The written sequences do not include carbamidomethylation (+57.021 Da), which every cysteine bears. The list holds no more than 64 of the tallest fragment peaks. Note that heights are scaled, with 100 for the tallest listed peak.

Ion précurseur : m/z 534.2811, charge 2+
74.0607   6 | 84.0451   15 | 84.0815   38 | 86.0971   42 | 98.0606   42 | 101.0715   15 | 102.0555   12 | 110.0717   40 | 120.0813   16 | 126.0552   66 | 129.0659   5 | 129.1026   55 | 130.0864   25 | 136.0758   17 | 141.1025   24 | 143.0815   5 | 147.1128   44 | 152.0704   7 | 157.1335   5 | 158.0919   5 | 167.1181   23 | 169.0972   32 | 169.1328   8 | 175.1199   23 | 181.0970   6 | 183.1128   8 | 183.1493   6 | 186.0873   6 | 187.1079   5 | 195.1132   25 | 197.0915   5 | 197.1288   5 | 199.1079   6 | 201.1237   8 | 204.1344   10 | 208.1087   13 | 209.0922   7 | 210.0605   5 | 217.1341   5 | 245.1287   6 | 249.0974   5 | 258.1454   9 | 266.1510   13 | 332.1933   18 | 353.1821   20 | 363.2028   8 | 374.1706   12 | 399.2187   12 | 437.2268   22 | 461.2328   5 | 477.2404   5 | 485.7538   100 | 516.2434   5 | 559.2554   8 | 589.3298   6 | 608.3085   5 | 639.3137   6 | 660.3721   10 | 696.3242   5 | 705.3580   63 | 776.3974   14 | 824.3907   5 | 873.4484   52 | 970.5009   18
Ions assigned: 147.1128 is y1 +K; 332.1933 is y3 +GQ; 461.2328 is y4 +E; 608.3085 is y5 +F; 705.3580 is y6 +P; 353.1821 is y6(2+); 776.3974 is y7 +A; 873.4484 is y8 +P; 437.2268 is y8(2+); 970.5009 is y9 +P; 485.7538 is y9(2+); 195.1132 is b2 +PP; 363.2028 is b4 +PA; 129.1026 is y1-18; 130.0864 is y1-17; 258.1454 is y2-17; 477.2404 is y9-17(2+); 167.1181 is a2; 141.1025 is internal PA-28; 158.0919 is internal GQ-28; 169.0972 is internal PA; 186.0873 is internal GQ; 217.1341 is internal PF-28; 245.1287 is internal PF; 266.1510 is internal PPA; 374.1706 is internal PFE; 559.2554 is internal PFEGQ; 639.3137 is internal PPAPFE; 84.0451 is imm(E-18); 84.0815 is imm(K-17); 101.0715 is imm(Q); 102.0555 is imm(E); 120.0813 is imm(F)
Candidates:
- PPPAPFEGQK (0.99)
Calculated monoisotopic mass: 1066.5447 Da; Intensity explained: 65%; Bond coverage: 8 of 9; From protein: Bms1-type G domain-containing protein (CELE_Y61A9LA.10, Q9N306); Order not shown by the fragments: G8-Q9

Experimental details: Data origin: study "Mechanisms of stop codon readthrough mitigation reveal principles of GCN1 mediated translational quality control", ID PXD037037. The study covers Caenorhabditis elegans and Homo sapiens. Digestion of the proteins employed trypsin. Instrument used: Q Exactive HF. Fragmentation used: HCD.